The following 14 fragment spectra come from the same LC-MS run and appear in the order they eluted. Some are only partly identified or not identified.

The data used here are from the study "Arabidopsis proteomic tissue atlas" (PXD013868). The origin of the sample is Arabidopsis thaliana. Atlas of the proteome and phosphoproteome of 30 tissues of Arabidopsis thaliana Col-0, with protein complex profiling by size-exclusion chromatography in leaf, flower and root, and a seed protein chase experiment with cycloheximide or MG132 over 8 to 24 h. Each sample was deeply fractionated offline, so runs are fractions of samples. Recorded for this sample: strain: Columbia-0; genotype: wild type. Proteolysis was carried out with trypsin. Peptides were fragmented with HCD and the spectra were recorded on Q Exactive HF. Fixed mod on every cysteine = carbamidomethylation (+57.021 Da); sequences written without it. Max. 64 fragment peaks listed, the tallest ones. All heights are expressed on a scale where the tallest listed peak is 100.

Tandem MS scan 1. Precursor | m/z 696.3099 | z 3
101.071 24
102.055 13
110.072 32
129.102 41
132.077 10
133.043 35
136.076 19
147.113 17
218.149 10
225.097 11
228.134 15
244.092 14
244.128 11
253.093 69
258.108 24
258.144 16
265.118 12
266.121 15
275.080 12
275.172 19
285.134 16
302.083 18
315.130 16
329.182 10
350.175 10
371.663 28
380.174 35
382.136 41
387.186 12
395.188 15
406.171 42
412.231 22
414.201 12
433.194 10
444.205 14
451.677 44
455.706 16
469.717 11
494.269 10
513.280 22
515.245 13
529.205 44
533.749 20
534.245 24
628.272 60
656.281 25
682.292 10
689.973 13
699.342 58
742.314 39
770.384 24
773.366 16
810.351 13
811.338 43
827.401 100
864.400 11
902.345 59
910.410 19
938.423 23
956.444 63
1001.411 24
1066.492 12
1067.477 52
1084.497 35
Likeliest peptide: DHEFVNCVQEGAGETHQK via the M+2 peak (near certain)
Molecular formula: C86H129N27O32S; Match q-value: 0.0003; Neutral mass: 2085.908 Da (M+2 peak)
Peak assignments: 147.113: y1 | 275.172: y2 | 412.231: y3 | 513.280: y4 | 699.342: y6 | 350.175: y6^2 | 770.384: y7 | 827.401: y8 | 414.201: y8^2 | 956.444: y9 | 1084.497: y10 | 253.093: b2 | 382.136: b3 | 529.205: b4 | 628.272: b5 | 742.314: b6 | 371.663: b6^2 | 902.345: b7 | 451.677: b7^2 | 1001.411: b8 | 129.102: y1-18 | 258.144: y2-17 | 938.423: y9-18 | 469.717: y9-18^2 | 1066.492: y10-18 | 1067.477: y10-17 | 533.749: y10-18^2 | 534.245: y10-17^2 | 225.097: a2 | 689.973: p-17^3 | 228.134: int. VQ | 258.108: int. QE | 275.080: int. NC | 315.130: int. QEG | 101.071: imm. Q | 102.055: imm. E | 110.072: imm. H | 133.043: imm. C(cam)

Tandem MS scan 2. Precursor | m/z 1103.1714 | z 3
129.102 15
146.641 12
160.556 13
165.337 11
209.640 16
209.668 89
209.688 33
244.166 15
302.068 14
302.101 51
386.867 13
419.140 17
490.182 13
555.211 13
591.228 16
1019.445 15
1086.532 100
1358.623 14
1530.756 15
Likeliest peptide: DTSDATGTDNGVPESAEKPVQMETDSKAEAPK via the M+2 peak (long shot); or DTSDATGTDN[Deamidated]GVPESAEKPVQMETDSKAEAPK via the M+1 peak (long shot)
Either deamidation, or the instrument picked a heavier isotope.
Neutral mass: 3306.492 Da (M+2 peak)
Peak assignments, assuming the first: 244.166: y2 | 1530.756: y14 | 1086.532: y20^2 | 419.140: b4 | 490.182: b5 | 591.228: b6 | 129.102: y1-18

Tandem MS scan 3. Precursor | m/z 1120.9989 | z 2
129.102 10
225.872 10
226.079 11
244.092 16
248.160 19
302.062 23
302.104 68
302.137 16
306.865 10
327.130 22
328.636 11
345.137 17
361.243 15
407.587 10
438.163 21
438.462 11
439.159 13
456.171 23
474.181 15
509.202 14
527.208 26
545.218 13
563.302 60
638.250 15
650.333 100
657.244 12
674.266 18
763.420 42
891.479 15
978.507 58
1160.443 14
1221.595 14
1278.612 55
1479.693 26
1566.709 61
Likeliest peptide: ENTEAESSNGNESQLSSDLTK via the M+1 peak (near certain)
Molecular formula: C87H142N26O43; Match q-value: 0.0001; Neutral mass: 2239.983 Da (M+1 peak)
Peak assignments: 248.160: y2 | 361.243: y3 | 563.302: y5 | 650.333: y6 | 763.420: y7 | 891.479: y8 | 978.507: y9 | 1221.595: y11 | 1278.612: y12 | 1479.693: y14 | 1566.709: y15 | 244.092: b2 | 345.137: b3 | 474.181: b4 | 545.218: b5 | 674.266: b6 | 129.102: y1-18 | 226.079: b2-18 | 327.130: b3-18 | 456.171: b4-18 | 527.208: b5-18

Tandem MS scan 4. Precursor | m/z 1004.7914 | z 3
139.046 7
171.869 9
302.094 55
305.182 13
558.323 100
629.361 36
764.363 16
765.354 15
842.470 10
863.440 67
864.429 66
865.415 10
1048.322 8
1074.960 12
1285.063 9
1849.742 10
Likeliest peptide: HVNGGDIAVPCSGEECSN[Deamidated]GDINVAPGVSAK via the M+1 peak (toss-up)
Neutral mass: 3011.352 Da (M+1 peak)
Peak assignments: 305.182: y3 | 558.323: y6 | 629.361: y7 | 842.470: y9 | 1074.960: y21^2 | 764.363: b8 | 863.440: b9

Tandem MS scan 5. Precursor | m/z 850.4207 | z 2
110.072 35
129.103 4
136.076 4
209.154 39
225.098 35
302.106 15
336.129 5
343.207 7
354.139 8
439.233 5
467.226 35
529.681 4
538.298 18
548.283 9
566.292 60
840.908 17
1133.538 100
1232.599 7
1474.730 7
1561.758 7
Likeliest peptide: HSELVPWQYSEPAR via the M+1 peak (very likely)
Molecular formula: C77H111N21O23; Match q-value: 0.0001; Neutral mass: 1698.827 Da (M+1 peak)
Peak assignments: 343.207: y3 | 1133.538: y9 | 1232.599: y10 | 1474.730: y12 | 1561.758: y13 | 225.098: b2 | 354.139: b3 | 467.226: b4 | 566.292: b5 | 336.129: b3-18 | 548.283: b5-18 | 439.233: a4 | 538.298: a5 | 840.908: p-18^2 | 110.072: imm. H | 136.076: imm. Y

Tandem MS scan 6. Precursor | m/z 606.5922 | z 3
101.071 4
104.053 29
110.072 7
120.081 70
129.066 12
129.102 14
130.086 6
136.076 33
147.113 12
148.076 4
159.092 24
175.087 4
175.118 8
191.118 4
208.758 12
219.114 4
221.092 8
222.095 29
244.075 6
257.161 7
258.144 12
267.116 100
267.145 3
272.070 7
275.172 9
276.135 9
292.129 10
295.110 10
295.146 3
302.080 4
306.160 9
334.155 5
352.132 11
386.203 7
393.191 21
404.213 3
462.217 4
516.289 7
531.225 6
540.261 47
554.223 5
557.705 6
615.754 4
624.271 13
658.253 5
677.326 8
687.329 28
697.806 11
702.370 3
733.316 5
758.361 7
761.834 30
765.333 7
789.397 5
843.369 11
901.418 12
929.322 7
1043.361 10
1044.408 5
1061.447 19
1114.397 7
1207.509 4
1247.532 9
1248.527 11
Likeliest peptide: MYGAFWCSHCLEQK via the M+1 peak (near certain)
Molecular formula: C80H113N21O22S3; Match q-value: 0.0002; Neutral mass: 1816.755 Da (M+1 peak)
Peak assignments: 147.113: y1 | 275.172: y2 | 404.213: y3 | 677.326: y5 | 901.418: y7 | 1061.447: y8 | 531.225: y8^2 | 1247.532: y9 | 624.271: y9^2 | 697.806: y10^2 | 733.316: y11^2 | 761.834: y12^2 | 843.369: y13^2 | 295.110: b2 | 352.132: b3 | 129.102: y1-18 | 130.086: y1-17 | 257.161: y2-18 | 258.144: y2-17 | 386.203: y3-18 | 1044.408: y8-17 | 615.754: y9-17^2 | 267.116: a2 | 129.066: int. GA | 191.118: int. AF-28 | 219.114: int. AF | 221.092: int. YG | 276.135: int. GAF | 292.129: int. YGA | 306.160: int. FW-28 | 334.155: int. FW | 101.071: imm. Q | 104.053: imm. M | 110.072: imm. H | 120.081: imm. F | 136.076: imm. Y | 159.092: imm. W | 1248.527: y9 isotope

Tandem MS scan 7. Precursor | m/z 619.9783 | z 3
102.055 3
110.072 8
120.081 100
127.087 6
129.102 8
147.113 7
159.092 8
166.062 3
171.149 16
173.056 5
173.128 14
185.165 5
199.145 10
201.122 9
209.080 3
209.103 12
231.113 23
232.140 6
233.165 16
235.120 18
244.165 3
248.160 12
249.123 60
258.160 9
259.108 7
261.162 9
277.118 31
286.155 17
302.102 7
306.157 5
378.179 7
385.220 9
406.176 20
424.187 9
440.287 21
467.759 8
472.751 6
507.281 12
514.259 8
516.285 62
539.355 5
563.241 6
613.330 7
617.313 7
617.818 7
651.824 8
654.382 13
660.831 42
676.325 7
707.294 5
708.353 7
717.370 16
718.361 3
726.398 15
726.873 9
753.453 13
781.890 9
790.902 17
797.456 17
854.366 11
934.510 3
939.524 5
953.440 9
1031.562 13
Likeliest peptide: EFFLSSDPHALVEHTK via the M+1 peak (near certain)
Molecular formula: C85H125N21O26; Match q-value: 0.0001; Neutral mass: 1856.913 Da (M+1 peak)
Peak assignments: 147.113: y1 | 248.160: y2 | 385.220: y3 | 514.259: y4 | 613.330: y5 | 797.456: y7 | 934.510: y8 | 467.759: y8^2 | 1031.562: y9 | 516.285: y9^2 | 617.313: y11^2 | 660.831: y12^2 | 717.370: y13^2 | 790.902: y14^2 | 277.118: b2 | 424.187: b3 | 129.102: y1-18 | 507.281: y9-18^2 | 651.824: y12-18^2 | 259.108: b2-18 | 406.176: b3-18 | 102.055: a1 | 249.123: a2 | 173.128: int. LS-28 | 201.122: int. LS | 209.103: int. HA | 233.165: int. FL-28 | 235.120: int. PH | 261.162: int. FL | 306.157: int. PHA | 110.072: imm. H | 120.081: imm. F | 617.818: y11^2 isotope

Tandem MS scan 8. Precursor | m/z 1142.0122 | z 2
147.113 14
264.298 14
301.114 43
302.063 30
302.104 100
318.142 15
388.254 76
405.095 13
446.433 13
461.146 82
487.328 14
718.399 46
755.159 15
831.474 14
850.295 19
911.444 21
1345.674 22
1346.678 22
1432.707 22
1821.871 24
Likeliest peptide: DGQCPEYSGEEQAICAVGLAK via the M+1 peak (very likely)
Molecular formula: C94H148N26O36S2; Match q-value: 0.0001; Neutral mass: 2282.010 Da (M+1 peak)
Peak assignments: 147.113: y1 | 388.254: y4 | 487.328: y5 | 718.399: y7 | 831.474: y8 | 1345.674: y13 | 1432.707: y14 | 1821.871: y17 | 911.444: y17^2 | 301.114: b3 | 461.146: b4 | 850.295: b7 | 1346.678: y13 isotope

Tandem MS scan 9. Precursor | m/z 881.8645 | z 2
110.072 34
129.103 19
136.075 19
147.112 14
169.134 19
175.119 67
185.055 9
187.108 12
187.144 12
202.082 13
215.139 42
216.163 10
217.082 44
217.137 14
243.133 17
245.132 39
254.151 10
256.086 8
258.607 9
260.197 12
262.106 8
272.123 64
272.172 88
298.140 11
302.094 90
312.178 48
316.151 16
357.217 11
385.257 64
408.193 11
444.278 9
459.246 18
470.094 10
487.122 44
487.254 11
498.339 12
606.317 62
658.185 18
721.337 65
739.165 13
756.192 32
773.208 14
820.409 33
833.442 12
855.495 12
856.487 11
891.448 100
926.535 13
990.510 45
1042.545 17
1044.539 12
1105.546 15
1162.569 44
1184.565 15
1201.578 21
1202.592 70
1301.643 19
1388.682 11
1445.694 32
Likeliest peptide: CN[Ammonia-loss]NDNGDVAVDFFHR (long shot); or CNN[Ammonia-loss]DNGDVAVDFFHR (long shot)
Localization is not certain.
Neutral mass: 1761.714 Da
Peak assignments, assuming the first: 175.119: y1 | 312.178: y2 | 459.246: y3 | 606.317: y4 | 721.337: y5 | 820.409: y6 | 891.448: y7 | 990.510: y8 | 1105.546: y9 | 1162.569: y10 | 487.122: b4 | 658.185: b6 | 773.208: b7 | 487.254: y8-17^2 | 470.094: b4-17 | 756.192: b7-17 | 272.123: int. GDV | 110.072: imm. H

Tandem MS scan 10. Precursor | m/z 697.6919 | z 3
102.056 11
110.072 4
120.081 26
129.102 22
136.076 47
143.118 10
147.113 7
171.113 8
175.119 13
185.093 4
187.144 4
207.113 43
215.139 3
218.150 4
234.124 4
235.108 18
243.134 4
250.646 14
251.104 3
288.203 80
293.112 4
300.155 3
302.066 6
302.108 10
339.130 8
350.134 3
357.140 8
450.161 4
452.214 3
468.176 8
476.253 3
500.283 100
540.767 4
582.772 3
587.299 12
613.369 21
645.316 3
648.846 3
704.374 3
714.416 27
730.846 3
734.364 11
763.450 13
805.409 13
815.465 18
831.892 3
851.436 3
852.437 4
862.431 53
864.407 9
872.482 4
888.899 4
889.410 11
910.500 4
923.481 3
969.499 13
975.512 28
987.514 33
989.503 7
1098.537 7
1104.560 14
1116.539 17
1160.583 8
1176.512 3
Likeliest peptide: KLETDFAGLEN[Deamidated]GTTIPDLR (very likely)
Molecular formula: C91H147N23O33; Neutral mass: 2090.054 Da
Peak assignments: 175.119: y1 | 288.203: y2 | 500.283: y4 | 250.646: y4^2 | 613.369: y5 | 714.416: y6 | 815.465: y7 | 872.482: y8 | 987.514: y9 | 1116.539: y10 | 587.299: b5 | 734.364: b6 | 805.409: b7 | 862.431: b8 | 975.512: b9 | 1104.560: b10 | 969.499: y9-18 | 1098.537: y10-18 | 730.846: b14-18^2 | 143.118: int. GL-28 | 171.113: int. GL | 187.144: int. TI-28 | 215.139: int. TI | 243.134: int. LE | 300.155: int. GLE | 102.056: imm. E | 120.081: imm. F

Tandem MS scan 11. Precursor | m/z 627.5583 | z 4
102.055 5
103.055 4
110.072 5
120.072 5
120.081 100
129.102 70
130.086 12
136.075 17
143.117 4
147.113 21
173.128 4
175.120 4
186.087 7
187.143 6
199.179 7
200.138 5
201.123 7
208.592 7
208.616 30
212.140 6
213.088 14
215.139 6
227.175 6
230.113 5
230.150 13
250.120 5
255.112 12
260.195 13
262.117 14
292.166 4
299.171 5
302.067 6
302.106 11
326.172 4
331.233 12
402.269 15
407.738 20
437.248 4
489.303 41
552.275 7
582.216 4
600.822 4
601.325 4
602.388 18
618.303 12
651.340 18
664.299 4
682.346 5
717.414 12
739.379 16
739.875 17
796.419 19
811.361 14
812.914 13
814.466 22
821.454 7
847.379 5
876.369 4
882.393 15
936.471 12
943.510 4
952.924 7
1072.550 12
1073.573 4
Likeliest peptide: TKFGFDDAFNYKEEPDLSAALK via the M+1 peak (near certain)
Molecular formula: C115H168N26O37; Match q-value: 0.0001; Neutral mass: 2506.204 Da (M+1 peak)
Peak assignments: 147.113: y1 | 260.195: y2 | 331.233: y3 | 402.269: y4 | 489.303: y5 | 602.388: y6 | 717.414: y7 | 814.466: y8 | 407.738: y8^2 | 943.510: y9 | 1072.550: y10 | 600.822: y11^2 | 739.379: y13^2 | 812.914: y14^2 | 230.150: b2 | 811.361: b7 | 882.393: b8 | 952.924: b16^2 | 129.102: y1-18 | 130.086: y1-17 | 212.140: b2-18 | 208.616: b4-18^2 | 173.128: int. LS-28 | 201.123: int. LS | 213.088: int. PD | 230.113: int. SAA | 262.117: int. FN | 292.166: int. YK | 326.172: int. PDL | 102.055: imm. E | 120.081: imm. F | 136.075: imm. Y | 601.325: y11^2 isotope | 739.875: y13^2 isotope

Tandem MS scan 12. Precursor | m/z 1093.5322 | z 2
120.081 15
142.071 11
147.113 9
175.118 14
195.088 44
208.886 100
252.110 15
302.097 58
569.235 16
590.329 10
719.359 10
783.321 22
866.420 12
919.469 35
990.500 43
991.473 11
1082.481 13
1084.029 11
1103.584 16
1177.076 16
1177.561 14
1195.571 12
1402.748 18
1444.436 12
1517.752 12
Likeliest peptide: GHGTSEVDGELLATVCGVVER via the M+1 peak (near certain)
Molecular formula: C90H149N27O34S; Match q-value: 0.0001; Neutral mass: 2185.050 Da (M+1 peak)
Peak assignments: 175.118: y1 | 719.359: y6 | 919.469: y8 | 990.500: y9 | 1103.584: y10 | 1402.748: y13 | 1517.752: y14 | 195.088: b2 | 252.110: b3 | 569.235: b6 | 783.321: b8 | 1082.481: b11 | 1195.571: b12 | 1177.561: b12-18 | 1084.029: p-18^2 | 302.097: int. DGE

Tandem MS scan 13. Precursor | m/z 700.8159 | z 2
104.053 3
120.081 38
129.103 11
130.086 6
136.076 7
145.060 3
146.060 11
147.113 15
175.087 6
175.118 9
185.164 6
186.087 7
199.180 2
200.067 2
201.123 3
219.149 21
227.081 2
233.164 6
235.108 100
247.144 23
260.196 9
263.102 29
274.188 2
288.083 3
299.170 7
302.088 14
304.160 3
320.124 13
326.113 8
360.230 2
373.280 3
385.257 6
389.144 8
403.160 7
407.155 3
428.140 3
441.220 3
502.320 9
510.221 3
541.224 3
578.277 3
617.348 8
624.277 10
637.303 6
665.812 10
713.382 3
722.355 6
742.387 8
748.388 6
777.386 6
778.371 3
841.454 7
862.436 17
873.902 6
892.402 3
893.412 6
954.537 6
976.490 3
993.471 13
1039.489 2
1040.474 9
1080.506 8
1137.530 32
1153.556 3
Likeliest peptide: DFGSMNMDELLK via the M+1 peak (near certain)
Molecular formula: C59H94N14O21S2; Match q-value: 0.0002; Neutral mass: 1399.617 Da (M+1 peak)
Peak assignments: 147.113: y1 | 260.196: y2 | 373.280: y3 | 502.320: y4 | 617.348: y5 | 748.388: y6 | 862.436: y7 | 993.471: y8 | 1080.506: y9 | 1137.530: y10 | 263.102: b2 | 320.124: b3 | 407.155: b4 | 129.103: y1-18 | 130.086: y1-17 | 389.144: b4-18 | 235.108: a2 | 145.060: int. GS | 104.053: imm. M | 120.081: imm. F

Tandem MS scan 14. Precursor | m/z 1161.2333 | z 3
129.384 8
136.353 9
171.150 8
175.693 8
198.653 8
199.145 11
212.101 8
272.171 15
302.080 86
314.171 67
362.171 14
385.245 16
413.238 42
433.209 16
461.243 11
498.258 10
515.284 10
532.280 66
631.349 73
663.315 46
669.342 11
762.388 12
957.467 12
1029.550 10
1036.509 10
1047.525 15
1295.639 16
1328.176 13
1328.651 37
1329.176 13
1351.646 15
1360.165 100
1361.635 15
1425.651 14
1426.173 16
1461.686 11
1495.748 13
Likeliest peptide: VVDVFAMPQSGTGVSVEAVDHVFQTNM[Oxidation]LDMLK via the M+1 peak (long shot); or VVDVFAMPQSGTGVSVEAVDHVFQTNMLDM[Oxidation]LK via the M+1 peak (long shot)
Localization is not certain.
Neutral mass: 3480.678 Da (M+1 peak)
Peak assignments, assuming the first: 1360.165: y25^2 | 199.145: b2 | 314.171: b3 | 413.238: b4 | 631.349: b6 | 762.388: b7 | 669.342: y11-18^2 | 1351.646: y25-17^2 | 171.150: a2 | 385.245: a4 | 362.171: int. DVF | 433.209: int. DVFA | 461.243: int. VDVF